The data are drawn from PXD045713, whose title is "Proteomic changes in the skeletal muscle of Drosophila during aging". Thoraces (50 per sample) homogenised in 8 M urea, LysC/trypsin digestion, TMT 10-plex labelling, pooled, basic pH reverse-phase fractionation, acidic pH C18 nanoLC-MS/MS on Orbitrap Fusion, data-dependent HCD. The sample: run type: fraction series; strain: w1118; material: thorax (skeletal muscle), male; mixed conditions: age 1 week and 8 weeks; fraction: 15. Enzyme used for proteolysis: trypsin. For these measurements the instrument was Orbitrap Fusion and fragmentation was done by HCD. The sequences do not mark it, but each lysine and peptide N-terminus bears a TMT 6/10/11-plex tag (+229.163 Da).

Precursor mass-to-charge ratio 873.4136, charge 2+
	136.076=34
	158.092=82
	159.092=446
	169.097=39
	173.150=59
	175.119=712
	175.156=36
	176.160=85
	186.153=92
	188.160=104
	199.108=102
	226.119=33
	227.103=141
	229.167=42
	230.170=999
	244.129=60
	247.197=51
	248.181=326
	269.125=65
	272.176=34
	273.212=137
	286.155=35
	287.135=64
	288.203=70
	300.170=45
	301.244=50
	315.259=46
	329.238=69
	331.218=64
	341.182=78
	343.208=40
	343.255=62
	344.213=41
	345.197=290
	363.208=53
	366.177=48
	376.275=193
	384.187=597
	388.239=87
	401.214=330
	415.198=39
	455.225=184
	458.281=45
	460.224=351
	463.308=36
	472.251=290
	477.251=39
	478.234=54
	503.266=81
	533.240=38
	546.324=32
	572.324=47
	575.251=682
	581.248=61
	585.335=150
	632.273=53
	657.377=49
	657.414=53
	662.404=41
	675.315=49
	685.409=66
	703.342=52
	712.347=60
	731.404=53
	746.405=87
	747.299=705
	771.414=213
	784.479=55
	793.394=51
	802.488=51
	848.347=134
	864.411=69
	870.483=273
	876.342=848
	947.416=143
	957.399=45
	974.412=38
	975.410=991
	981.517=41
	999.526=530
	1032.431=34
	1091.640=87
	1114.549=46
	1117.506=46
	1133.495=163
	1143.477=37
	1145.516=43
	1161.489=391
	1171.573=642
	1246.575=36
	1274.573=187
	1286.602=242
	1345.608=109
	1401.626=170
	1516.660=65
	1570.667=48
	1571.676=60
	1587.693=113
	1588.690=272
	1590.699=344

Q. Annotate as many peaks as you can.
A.
- y1-NH3, 158.092
- imm(W), 159.092
- int. AP, 169.097
- y1, 175.119
- int. PE-CO, 199.108
- int. PE, 227.103
- whole tag, 230.170
- int. WL-CO, 272.176
- y2-H2O, 286.155
- y2-NH3, 287.135
- int. WL, 300.170
- b1, 345.197
- y3-NH3, 384.187
- y3, 401.214
- int. EVW, 415.198
- y4-NH3, 455.225
- b2, 460.224
- y4, 472.251
- b3, 575.251
- y5, 585.335
- b4, 632.273
- b5, 747.299
- y6, 771.414
- a6, 848.347
- precursor-H2O²⁺, 864.411
- y7, 870.483
- b6, 876.342
- a7, 947.416
- b7-H2O, 957.399
- b7, 975.410
- y8-H2O, 981.517
- y8, 999.526
- y9, 1114.549
- a8, 1133.495
- b8-H2O, 1143.477
- b8, 1161.489
- y10, 1171.573
- a9, 1246.575
- b9, 1274.573
- y11, 1286.602
- b10, 1345.608
- y12, 1401.626

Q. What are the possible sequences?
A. DDDGDEVWLAPER
Posterior probability: 0.99

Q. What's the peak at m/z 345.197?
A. Ion b1 is the peak at m/z 345.197: the first residue (D), charge 1+.